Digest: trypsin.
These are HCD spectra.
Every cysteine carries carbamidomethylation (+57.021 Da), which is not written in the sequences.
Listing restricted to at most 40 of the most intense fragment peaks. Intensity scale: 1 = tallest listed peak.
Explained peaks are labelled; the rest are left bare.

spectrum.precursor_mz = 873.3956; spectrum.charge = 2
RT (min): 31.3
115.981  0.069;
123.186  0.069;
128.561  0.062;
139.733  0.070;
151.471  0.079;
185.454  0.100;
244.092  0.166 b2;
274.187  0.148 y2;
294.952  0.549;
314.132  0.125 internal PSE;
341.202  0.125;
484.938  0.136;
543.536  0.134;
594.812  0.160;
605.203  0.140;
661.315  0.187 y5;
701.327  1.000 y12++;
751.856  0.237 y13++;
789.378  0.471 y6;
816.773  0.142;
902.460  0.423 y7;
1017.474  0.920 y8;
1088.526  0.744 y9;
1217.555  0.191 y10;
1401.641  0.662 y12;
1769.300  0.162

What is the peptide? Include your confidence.
ENTPSEAN[Deamidated]LQEEEVR, secure

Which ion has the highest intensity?
The ion observed at m/z 701.327 is y12++. It represents the last 12 residues (PSEANLQEEEVR), charge 2+.

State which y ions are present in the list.
y2, y5, y6, y7, y8, y9, y10, y12 and y13.